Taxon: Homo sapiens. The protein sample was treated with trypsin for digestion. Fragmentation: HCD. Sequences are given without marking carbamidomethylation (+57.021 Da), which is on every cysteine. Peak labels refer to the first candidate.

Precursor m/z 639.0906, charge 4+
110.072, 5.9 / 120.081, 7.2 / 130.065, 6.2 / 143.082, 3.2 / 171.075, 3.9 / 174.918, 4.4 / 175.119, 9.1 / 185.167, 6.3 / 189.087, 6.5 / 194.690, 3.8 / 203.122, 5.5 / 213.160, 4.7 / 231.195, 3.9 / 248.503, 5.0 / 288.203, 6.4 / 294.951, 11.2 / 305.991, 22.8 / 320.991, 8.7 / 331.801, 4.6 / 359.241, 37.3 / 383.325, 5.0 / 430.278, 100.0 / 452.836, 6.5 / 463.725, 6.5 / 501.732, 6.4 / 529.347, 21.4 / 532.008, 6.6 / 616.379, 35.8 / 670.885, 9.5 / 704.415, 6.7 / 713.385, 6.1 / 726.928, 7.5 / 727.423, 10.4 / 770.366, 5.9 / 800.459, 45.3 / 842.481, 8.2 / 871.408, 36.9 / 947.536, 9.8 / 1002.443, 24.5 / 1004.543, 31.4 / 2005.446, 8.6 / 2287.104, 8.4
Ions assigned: y1+ +R 175.12; y2+ +L 288.20; y3+ +A 359.24; y4+ +A 430.28; y5+ +V 529.35; y6+ +S 616.38; y8+ +PS 800.46; y9+ +F 947.54; y14++ 726.93; b2+ +TS 189.09; b8+ 871.41; b9+ +M 1002.44; b9++ 501.73; b2-H2O+ 171.08; internal-AA 143.08; internal-VL-CO 185.17; internal-VL 213.16; immonium H 110.07; immonium F 120.08; y14++ isotope 727.42
Candidate: TSGRGPWEMVLVVHGFPSSVAALR (prob. 99%)
Modifications: none
Explained intensity: 68%
Backbone bonds with an ion: 12 of 23
From protein: Structure-specific endonuclease subunit SLX1 (SLX1A, Q9BQ83)
Position in protein: 57-80
Neutral mass: 2552.333 Da